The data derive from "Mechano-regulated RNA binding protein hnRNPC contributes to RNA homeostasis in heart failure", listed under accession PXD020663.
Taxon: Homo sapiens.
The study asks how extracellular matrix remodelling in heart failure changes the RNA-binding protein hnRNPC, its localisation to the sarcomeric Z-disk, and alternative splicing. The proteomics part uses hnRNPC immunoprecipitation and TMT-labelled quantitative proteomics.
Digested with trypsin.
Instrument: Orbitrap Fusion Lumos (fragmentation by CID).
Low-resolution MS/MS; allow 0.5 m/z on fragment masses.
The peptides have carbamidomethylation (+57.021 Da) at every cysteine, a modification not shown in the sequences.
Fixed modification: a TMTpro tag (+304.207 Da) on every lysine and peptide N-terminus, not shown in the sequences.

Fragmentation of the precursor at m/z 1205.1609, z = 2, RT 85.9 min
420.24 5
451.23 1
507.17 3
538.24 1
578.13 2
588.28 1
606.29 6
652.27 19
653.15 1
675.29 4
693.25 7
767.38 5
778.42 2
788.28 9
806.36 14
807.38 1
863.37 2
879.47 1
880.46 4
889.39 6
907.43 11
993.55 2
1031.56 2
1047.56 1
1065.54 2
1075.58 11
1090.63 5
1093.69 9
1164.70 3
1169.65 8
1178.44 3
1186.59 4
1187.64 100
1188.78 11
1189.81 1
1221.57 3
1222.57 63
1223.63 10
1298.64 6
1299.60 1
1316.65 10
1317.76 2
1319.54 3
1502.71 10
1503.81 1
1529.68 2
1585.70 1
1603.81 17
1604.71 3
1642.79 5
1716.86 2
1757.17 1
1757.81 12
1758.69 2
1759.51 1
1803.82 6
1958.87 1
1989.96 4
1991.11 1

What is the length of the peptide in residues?
17 residues in total.

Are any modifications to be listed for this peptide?
No, none to report.

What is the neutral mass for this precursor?
With 1.00728 as the proton mass, (m/z − 1.00728) × 2 = 2408.307 Da.

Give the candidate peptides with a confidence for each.
DSVSITWEPPLLDGGSK
Estimated confidence: 99%

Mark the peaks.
{"b1": 420.24, "y1": 451.23, "b2": 507.17, "y2": 538.24, "b3-H2O": 588.28, "b3": 606.29, "y4": 652.27, "y4 isotope": 653.15, "b4-H2O": 675.29, "b4": 693.25, "y5": 767.38, "a5": 778.42, "b5-H2O": 788.28, "b5": 806.36, "b5 isotope": 807.38, "y6-NH3": 863.37, "y6": 880.46, "b6-H2O": 889.39, "b6": 907.43, "y7": 993.55, "a7": 1065.54, "b7-H2O": 1075.58, "y8": 1090.63, "b7": 1093.69, "y9-H2O": 1169.65, "y9": 1187.64, "y9 isotope": 1188.78, "b8": 1222.57, "b8 isotope": 1223.63, "y10-H2O": 1298.64, "y10": 1316.65, "y10 isotope": 1317.76, "b9": 1319.54, "y11": 1502.71, "y11 isotope": 1503.81, "b11": 1529.68, "y12": 1603.81, "y12 isotope": 1604.71, "b12": 1642.79, "y13": 1716.86, "b13": 1757.81, "b13 isotope": 1758.69, "y14": 1803.82, "b16": 1958.87, "y16": 1989.96, "y16 isotope": 1991.11}

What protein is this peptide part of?
Titin (TTN, Q8WZ42), residues 23975 to 23991.

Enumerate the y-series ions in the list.
y1, y2, y4, y5, y6, y7, y8, y9, y10, y11, y12, y13, y14 and y16.

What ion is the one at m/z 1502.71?
m/z 1502.71, ion y11, the last 11 residues (WEPPLLDGGSK), charge 1+.